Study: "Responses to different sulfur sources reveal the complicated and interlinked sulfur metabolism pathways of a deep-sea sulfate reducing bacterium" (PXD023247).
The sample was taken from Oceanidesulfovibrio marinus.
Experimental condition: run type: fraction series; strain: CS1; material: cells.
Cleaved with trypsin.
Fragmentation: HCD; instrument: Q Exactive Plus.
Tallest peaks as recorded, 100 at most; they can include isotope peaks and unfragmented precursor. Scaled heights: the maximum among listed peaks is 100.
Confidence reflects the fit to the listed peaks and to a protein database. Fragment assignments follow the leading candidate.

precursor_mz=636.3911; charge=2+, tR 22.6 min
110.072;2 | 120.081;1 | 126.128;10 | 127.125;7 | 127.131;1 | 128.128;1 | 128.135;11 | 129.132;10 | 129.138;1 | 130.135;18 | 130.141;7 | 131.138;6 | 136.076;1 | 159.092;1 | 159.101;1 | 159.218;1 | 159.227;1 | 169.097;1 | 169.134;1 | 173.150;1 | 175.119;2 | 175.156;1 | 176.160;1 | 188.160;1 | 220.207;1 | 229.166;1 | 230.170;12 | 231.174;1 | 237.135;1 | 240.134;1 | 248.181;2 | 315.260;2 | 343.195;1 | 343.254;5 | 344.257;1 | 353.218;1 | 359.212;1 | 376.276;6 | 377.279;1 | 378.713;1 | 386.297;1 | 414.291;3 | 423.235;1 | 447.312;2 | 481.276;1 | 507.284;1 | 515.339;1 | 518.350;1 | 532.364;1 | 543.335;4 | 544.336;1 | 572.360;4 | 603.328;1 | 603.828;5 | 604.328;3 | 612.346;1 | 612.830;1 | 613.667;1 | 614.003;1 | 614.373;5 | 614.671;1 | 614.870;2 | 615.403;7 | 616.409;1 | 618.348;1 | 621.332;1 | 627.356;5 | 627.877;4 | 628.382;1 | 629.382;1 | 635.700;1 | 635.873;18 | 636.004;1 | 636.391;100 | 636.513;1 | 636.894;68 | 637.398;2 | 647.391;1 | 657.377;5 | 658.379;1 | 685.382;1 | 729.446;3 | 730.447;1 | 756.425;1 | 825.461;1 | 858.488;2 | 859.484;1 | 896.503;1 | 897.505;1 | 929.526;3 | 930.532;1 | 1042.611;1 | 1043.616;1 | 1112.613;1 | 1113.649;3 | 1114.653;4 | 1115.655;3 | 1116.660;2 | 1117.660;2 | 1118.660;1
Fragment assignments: reporter ion = 126.128, reporter ion = 127.125, reporter ion = 127.131, reporter ion = 128.128, reporter ion = 128.135, reporter ion = 129.132, reporter ion = 129.138, reporter ion = 130.135, reporter ion = 130.141, reporter ion = 131.138, tag ion = 230.170, tag ion isotope = 231.174, int. PAA = 240.134, a1 = 315.260, b1 = 343.254, b1 isotope = 344.257, y1 = 376.276, y1 isotope = 377.279, a2 = 386.297, b2 = 414.291, y2 = 447.312, a3 = 515.339, y3 = 518.350, b3 = 543.335, b3 isotope = 544.336, y4 = 615.403, y4 isotope = 616.409, precursor-NH3++ = 627.877, precursor-NH3++ isotope = 628.382, a4 = 629.382, precursor++ = 636.391, precursor++ isotope = 636.894, precursor++ 2nd isotope = 637.398, b4 = 657.377, b4 isotope = 658.379, y5 = 729.446, y5 isotope = 730.447, b6 = 825.461, y6 = 858.488, y6 isotope = 859.484, b7 = 896.503, b7 isotope = 897.505, y7 = 929.526, y7 isotope = 930.532
Call: [TMT6plex]-LAENPAAK[TMT6plex]
Est. probability: 0.99
PTMs: a TMT 6/10/11-plex tag on the N-terminus and a TMT 6/10/11-plex tag on K8; Monoisotopic mass: 1270.7651 Da; Error: +2.0 ppm; Matched intensity: 78%; Bond coverage: 7 of 7; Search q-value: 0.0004; Peptide ends: one end was not made by the enzyme